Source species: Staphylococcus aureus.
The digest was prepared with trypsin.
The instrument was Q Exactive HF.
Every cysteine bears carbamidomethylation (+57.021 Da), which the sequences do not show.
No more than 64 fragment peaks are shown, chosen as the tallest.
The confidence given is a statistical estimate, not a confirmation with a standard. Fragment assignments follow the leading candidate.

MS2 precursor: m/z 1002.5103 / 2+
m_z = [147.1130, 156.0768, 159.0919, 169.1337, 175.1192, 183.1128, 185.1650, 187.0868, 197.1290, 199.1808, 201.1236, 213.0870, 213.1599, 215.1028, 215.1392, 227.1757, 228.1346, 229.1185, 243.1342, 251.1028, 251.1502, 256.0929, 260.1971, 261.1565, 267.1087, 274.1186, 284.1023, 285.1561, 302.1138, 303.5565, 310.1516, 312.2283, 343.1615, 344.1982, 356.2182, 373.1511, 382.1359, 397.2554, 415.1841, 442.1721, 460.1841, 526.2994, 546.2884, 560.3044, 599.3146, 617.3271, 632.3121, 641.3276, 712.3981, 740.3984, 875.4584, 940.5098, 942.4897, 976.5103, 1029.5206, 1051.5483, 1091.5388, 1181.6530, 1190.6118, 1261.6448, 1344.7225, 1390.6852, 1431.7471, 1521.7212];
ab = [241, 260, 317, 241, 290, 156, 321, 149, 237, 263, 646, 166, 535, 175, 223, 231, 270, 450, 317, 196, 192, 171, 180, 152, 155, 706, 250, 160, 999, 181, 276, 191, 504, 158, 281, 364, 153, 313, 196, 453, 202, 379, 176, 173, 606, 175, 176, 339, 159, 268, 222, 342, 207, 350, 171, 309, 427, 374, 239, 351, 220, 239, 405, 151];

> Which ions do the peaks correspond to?
147.1130	y1
260.1971	y2
397.2554	y3
526.2994	y4
641.3276	y5
740.3984	y6
940.5098	y8
1181.6530	y10
1344.7225	y11
1431.7471	y12
302.1138	b2
373.1511	b3
460.1841	b4
1051.5483	y9-17
284.1023	b2-18
442.1721	b4-18
274.1186	a2
382.1359	DEH internal
159.0919	immonium W

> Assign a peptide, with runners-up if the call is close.
DWASLSYLQSLVDEHIK (almost certain, 99%)

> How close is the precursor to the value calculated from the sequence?
Theoretical m/z = 1002.5073, thus error = +3.0 ppm.